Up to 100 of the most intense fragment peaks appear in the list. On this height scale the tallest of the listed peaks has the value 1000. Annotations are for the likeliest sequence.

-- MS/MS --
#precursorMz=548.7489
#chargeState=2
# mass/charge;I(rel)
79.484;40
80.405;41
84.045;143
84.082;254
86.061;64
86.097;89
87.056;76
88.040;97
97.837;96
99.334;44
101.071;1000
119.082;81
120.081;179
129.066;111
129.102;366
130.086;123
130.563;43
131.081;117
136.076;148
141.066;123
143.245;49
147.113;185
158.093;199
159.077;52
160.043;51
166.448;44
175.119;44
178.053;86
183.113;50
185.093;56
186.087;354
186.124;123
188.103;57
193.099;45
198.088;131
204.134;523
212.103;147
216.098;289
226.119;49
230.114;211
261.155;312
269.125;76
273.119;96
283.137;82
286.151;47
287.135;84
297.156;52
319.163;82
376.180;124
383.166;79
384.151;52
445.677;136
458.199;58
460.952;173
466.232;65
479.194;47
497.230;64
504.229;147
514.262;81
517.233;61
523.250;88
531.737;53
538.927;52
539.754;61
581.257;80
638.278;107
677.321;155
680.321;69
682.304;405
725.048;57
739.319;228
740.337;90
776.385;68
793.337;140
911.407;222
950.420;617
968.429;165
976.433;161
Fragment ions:
m/z 147.113: y1
m/z 204.134: y2
m/z 319.163: y3
m/z 466.232: y4
m/z 581.257: y5
m/z 682.304: y6
m/z 911.407: y8
m/z 968.429: y9
m/z 129.066: b1
m/z 186.087: b2
m/z 287.135: b3
m/z 129.102: y1-H2O
m/z 130.086: y1-NH3
m/z 186.124: y2-H2O
m/z 793.337: y7-NH3
m/z 950.420: y9-H2O
m/z 269.125: b3-H2O
m/z 101.071: a1
m/z 158.093: a2
m/z 131.081: int. GT-CO
m/z 141.066: int. GT-H2O
m/z 159.077: int. GT
m/z 212.103: int. TQ-H2O
m/z 230.114: int. TQ
m/z 84.045: imm. Q-NH3
m/z 84.082: imm. K-NH3
m/z 88.040: imm. D
m/z 120.081: imm. F
Putative IDs: {"(+57.02)-AGTQTDFDGK": "probable"}
Modifications: carbamidomethylation on the N-terminus
Calculated mass: 1095.4833 Da
Backbone bonds with an ion: 9 of 9
Protein: TonB-linked outer membrane protein, SusC/RagA family (SAMN05444388_103393, A0A1M5LAZ5)
Residues: 51-60
Species: Flavobacterium johnsoniae
Precursor neutral mass: 1095.483 Da
Stretches of unproven order: none

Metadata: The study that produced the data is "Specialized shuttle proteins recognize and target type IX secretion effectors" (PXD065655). The origin of the sample is Flavobacterium johnsoniae. Experimental condition: strain: CJ1827 (streptomycin-resistant derivative of ATCC 17061); material: cell lysate; medium: Casitone Yeast Extract (CYE); extract: anti-GFP co-immunoprecipitation after DSSO cross-linking. The proteins were cleaved with trypsin. Tandem mass spectra were obtained on Q Exactive Plus. Multiply charged fragments may be listed at their singly charged m/z, since the data were charge-deconvoluted.